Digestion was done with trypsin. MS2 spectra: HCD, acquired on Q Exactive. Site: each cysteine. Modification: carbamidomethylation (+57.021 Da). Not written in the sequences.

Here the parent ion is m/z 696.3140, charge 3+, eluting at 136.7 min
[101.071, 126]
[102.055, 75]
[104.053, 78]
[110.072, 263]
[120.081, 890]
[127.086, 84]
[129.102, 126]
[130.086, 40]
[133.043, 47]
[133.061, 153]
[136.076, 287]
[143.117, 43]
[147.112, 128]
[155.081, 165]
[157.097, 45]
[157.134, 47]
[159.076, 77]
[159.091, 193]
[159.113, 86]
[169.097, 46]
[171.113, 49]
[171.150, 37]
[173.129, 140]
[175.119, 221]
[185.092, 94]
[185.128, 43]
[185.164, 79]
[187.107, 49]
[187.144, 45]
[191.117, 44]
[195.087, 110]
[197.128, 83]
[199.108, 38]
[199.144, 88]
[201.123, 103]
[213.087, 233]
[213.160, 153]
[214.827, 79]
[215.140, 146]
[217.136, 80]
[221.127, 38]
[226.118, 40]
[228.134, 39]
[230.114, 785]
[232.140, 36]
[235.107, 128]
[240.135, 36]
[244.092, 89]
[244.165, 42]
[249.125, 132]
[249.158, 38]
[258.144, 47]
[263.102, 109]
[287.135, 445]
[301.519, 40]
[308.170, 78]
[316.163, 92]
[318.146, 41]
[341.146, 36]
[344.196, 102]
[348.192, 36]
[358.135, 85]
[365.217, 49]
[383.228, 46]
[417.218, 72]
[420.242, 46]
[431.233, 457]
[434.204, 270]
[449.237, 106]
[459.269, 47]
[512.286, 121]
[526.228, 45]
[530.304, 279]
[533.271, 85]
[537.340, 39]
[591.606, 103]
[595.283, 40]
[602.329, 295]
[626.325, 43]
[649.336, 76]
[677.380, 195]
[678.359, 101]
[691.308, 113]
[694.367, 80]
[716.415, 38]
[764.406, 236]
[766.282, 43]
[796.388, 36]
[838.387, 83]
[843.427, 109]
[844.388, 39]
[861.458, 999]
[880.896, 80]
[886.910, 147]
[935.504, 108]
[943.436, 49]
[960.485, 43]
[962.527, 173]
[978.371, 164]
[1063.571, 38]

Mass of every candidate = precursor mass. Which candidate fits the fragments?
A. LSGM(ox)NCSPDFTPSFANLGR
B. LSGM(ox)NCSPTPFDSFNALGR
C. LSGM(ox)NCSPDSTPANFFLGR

Choice A, LSGM(ox)NCSPDFTPSFANLGR. Matched ions (b and y): 12 for A, 8 for B and 6 for C.

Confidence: secure
Fragment assignments:
* 861.458 = y8
* 120.081 = imm F
* 431.233 = y8 2+
* 530.304 = y5
* 764.406 = y7
* 175.119 = y1
* 677.380 = y6
* 978.371 = b9
* 173.129 = a2
* 201.123 = b2
* 104.053 = imm M
* 133.043 = imm C(cam)
* 258.144 = b3
* 459.269 = y4
* 766.282 = b7
* 240.135 = b3-H2O
* 232.140 = y2